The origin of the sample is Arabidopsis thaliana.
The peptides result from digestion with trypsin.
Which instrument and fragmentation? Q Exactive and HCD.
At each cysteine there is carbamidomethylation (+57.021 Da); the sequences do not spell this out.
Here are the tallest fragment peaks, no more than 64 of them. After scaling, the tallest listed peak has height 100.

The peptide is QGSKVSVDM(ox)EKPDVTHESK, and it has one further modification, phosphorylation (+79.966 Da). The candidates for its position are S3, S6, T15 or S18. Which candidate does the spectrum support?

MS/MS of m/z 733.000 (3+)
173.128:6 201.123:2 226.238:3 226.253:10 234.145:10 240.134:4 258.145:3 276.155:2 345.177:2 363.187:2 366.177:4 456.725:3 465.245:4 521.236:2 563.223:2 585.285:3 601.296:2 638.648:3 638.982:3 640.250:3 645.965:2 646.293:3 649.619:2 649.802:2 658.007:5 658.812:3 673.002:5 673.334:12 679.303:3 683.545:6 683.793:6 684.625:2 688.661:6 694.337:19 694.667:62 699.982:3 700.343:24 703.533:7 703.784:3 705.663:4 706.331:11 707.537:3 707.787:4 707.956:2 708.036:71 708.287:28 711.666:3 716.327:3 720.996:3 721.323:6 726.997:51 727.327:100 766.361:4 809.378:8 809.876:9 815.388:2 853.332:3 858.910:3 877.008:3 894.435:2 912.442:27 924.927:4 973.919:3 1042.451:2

ion(s): y14++ at 809.378 and y15++ at 858.910 | fits: S3 | does not fit: S6. ion(s): y8++ at 456.725, y14++ at 809.378 and y8+ at 912.442 | fits: S3 | does not fit: T15. The modification must be on S3, not on S18, to fit y2+ at 234.145, y8++ at 456.725 and y8+ at 912.442. Position of the modification: S3. Written out: QGS(ph)KVSVDM(ox)EKPDVTHESK.

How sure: firm, 99%
Ions assigned: 173.128 int. VT-CO, 201.123 int. VT, 234.145 y2+, 240.134 int. EK-H2O, 258.145 int. EK, 345.177 y3-H2O+, 363.187 y3+, 456.725 y8++, 563.223 b5-NH3+, 601.296 y5+, 649.802 y11-H2O++, 658.812 y11++, 679.303 int. PDVTHE, 700.343 parent-H3PO4+++, 711.666 parent-CH4SO+++, 716.327 y12++, 726.997 parent-H2O+++, 727.327 parent-NH3+++, 809.378 y14++, 809.876 y14++ iso1, 815.388 y7+, 858.910 y15++, 894.435 y8-H2O+, 912.442 y8+, 973.919 b17-NH3++